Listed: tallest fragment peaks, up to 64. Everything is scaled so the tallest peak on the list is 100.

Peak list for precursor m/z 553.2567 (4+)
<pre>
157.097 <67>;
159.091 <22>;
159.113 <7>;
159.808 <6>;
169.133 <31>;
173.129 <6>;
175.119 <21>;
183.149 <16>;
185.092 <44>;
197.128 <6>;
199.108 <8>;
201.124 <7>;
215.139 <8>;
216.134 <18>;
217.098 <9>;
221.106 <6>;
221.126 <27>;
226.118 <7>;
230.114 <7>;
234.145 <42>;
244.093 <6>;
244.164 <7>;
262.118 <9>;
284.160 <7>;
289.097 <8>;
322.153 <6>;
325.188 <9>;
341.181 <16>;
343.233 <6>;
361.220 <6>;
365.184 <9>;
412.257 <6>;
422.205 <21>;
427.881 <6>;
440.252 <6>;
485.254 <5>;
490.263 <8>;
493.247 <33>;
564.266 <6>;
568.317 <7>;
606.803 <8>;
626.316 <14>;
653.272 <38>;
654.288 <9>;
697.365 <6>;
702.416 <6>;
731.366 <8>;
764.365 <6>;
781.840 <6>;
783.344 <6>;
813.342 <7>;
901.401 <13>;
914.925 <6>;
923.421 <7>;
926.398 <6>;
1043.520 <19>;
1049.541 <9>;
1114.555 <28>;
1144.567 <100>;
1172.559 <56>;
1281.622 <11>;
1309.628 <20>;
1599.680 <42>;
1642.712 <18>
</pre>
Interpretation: SPVGVQPILNEHTFC(+57.02)AGMSK and a calcium ion in place of two protons (+37.947 Da), position not fixed by the fragments
Estimated probability: 0.90
Alternatives: n/a
Neutral mass: 2208.998 Da
Peak annotations:
<pre>
157.097 <67> (a2+);
159.091 <22> (?);
159.113 <7> (?);
159.808 <6> (?);
169.133 <31> (internal-PV-CO);
173.129 <6> (?);
175.119 <21> (?);
183.149 <16> (?);
185.092 <44> (b2+);
197.128 <6> (internal-PV);
199.108 <8> (?);
201.124 <7> (?);
215.139 <8> (?);
216.134 <18> (y2-H2O+);
217.098 <9> (?);
221.106 <6> (?);
221.126 <27> (?);
226.118 <7> (internal-QP);
230.114 <7> (?);
234.145 <42> (y2+);
244.093 <6> (?);
244.164 <7> (?);
262.118 <9> (?);
284.160 <7> (b3+);
289.097 <8> (internal-C(+57.02)AG);
322.153 <6> (?);
325.188 <9> (internal-VQP);
341.181 <16> (b4+);
343.233 <6> (?);
361.220 <6> (?);
365.184 <9> (y3+);
412.257 <6> (a5+);
422.205 <21> (y4+);
427.881 <6> (?);
440.252 <6> (b5+);
485.254 <5> (?);
490.263 <8> (?);
493.247 <33> (y5+);
564.266 <6> (?);
568.317 <7> (b6+);
606.803 <8> (?);
626.316 <14> (?);
653.272 <38> (y6+);
654.288 <9> (?);
697.365 <6> (?);
702.416 <6> (?);
731.366 <8> (?);
764.365 <6> (?);
781.840 <6> (?);
783.344 <6> (?);
813.342 <7> (y14-NH3++);
901.401 <13> (y8+);
914.925 <6> (?);
923.421 <7> (b17++);
926.398 <6> (y16-H2O++);
1043.520 <19> (?);
1049.541 <9> (?);
1114.555 <28> (?);
1144.567 <100> (a11+);
1172.559 <56> (b11+);
1281.622 <11> (a12+);
1309.628 <20> (b12+);
1599.680 <42> (?);
1642.712 <18> (y14+)
</pre>

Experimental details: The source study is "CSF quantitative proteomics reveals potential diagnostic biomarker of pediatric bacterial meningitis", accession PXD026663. The sample was sourced from Homo sapiens. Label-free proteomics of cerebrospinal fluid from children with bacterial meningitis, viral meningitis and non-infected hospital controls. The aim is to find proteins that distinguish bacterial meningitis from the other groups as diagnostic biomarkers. Conditions of this sample: material: cerebrospinal fluid. The proteins were cleaved with trypsin. Acquired on Q Exactive. Note that fragments of known charge are reported as if singly charged.